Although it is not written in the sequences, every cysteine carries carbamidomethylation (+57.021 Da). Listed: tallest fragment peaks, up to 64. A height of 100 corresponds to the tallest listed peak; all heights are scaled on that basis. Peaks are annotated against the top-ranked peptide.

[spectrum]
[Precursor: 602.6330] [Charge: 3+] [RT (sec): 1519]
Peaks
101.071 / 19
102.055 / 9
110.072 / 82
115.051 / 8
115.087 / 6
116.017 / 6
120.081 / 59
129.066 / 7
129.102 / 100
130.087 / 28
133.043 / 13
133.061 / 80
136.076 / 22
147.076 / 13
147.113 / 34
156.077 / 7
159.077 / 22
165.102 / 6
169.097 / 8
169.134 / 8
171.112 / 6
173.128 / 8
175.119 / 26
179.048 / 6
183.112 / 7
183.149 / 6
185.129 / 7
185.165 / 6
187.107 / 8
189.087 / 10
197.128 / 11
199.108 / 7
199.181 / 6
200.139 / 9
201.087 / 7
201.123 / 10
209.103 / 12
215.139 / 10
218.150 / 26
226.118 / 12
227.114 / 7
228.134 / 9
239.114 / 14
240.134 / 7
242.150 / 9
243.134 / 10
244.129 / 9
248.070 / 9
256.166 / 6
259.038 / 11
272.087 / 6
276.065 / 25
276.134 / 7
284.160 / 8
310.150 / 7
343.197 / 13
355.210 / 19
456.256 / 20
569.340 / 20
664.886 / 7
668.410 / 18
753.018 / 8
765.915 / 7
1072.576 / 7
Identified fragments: 101.07 is imm Q; 102.06 is imm E; 110.07 is imm H; 120.08 is imm F; 129.10 is y1-H2O; 130.09 is y1-NH3; 133.04 is imm C(cam); 147.11 is y1; 200.14 is y2-H2O; 201.12 is y2-NH3; 218.15 is y2; 248.07 is a2; 276.07 is b2; 310.15 is int(THA); 355.21 is y3; 456.26 is y4; 569.34 is y5; 664.89 is y11^2; 668.41 is y6; 765.92 is y13^2; 1072.58 is y9
Suggested sequence: DCSDKKEFQVLTHAK (prob. 99%)
Formula: C77H124N22O26S
Theoretical neutral mass: 1804.8778 Da
Precursor error: -0.3 ppm
Explained intensity: 53%
Bonds covered: 9 of 14
Precursor neutral mass: 1804.877 Da

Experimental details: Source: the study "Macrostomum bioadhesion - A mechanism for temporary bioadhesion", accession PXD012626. Taxon: Macrostomum lignano. Sample conditions: strain: DV1. Digest: trypsin. How were the spectra acquired? On Q Exactive, using HCD.